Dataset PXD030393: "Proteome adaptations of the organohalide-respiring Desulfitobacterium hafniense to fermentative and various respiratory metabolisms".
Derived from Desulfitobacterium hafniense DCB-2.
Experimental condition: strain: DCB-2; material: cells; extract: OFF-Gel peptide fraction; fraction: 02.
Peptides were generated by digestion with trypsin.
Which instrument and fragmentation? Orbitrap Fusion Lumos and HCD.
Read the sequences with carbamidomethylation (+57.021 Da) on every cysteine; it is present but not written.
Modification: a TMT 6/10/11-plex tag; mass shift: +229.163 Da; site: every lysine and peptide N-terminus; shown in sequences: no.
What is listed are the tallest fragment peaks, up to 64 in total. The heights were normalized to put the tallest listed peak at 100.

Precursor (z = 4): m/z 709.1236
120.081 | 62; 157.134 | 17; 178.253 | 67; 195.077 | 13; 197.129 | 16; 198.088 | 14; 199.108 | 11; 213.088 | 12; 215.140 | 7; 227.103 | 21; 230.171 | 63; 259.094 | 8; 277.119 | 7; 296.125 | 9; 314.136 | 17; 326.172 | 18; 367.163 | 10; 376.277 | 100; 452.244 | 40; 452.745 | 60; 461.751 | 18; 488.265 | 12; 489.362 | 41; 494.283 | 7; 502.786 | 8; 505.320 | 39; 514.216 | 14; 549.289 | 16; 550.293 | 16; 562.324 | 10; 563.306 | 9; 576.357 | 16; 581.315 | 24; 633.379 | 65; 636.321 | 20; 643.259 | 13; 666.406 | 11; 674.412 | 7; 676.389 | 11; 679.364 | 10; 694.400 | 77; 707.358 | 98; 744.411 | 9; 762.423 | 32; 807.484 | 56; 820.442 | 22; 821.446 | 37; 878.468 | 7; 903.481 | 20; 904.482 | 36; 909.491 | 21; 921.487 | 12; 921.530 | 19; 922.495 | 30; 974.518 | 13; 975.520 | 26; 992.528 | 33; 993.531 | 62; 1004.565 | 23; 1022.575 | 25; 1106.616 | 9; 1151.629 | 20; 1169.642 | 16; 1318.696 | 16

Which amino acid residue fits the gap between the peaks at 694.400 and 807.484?
Subtraction gives 113.084, which matches the residue mass of leucine or isoleucine (L/I) (113.084).

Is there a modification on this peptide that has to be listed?
No, none.

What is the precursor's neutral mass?
2832.465 Da; that is (m/z − 1.00728) times 4.

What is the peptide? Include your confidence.
YTSLINTFPESAEELFEGAEK (confidence 0.98)

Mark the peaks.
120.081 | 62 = Imm-F; 157.134 | 17 = ?; 178.253 | 67 = ?; 195.077 | 13 = ?; 197.129 | 16 = ?; 198.088 | 14 = ?; 199.108 | 11 = int. PE-CO; 213.088 | 12 = ?; 215.140 | 7 = ?; 227.103 | 21 = int. PE; 230.171 | 63 = tag ion; 259.094 | 8 = int. EE; 277.119 | 7 = int. FE; 296.125 | 9 = int. PES-H2O; 314.136 | 17 = int. PES; 326.172 | 18 = ?; 367.163 | 10 = ?; 376.277 | 100 = y1; 452.244 | 40 = ?; 452.745 | 60 = ?; 461.751 | 18 = ?; 488.265 | 12 = ?; 489.362 | 41 = ?; 494.283 | 7 = b2; 502.786 | 8 = y7-H2O^2; 505.320 | 39 = y2; 514.216 | 14 = int. PESAE; 549.289 | 16 = ?; 550.293 | 16 = ?; 562.324 | 10 = ?; 563.306 | 9 = b3-H2O; 576.357 | 16 = y3; 581.315 | 24 = b3; 633.379 | 65 = y4; 636.321 | 20 = ?; 643.259 | 13 = int. PESAEE; 666.406 | 11 = a4; 674.412 | 7 = ?; 676.389 | 11 = b4-H2O; 679.364 | 10 = ?; 694.400 | 77 = b4; 707.358 | 98 = ?; 744.411 | 9 = y5-H2O; 762.423 | 32 = y5; 807.484 | 56 = b5; 820.442 | 22 = ?; 821.446 | 37 = ?; 878.468 | 7 = ?; 903.481 | 20 = ?; 904.482 | 36 = ?; 909.491 | 21 = y6; 921.487 | 12 = ?; 921.530 | 19 = b6; 922.495 | 30 = ?; 974.518 | 13 = ?; 975.520 | 26 = ?; 992.528 | 33 = ?; 993.531 | 62 = ?; 1004.565 | 23 = b7-H2O; 1022.575 | 25 = b7; 1106.616 | 9 = ?; 1151.629 | 20 = y8; 1169.642 | 16 = b8; 1318.696 | 16 = ?

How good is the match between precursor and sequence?
From the calculated m/z, 709.1192, an error of +6.3 ppm follows.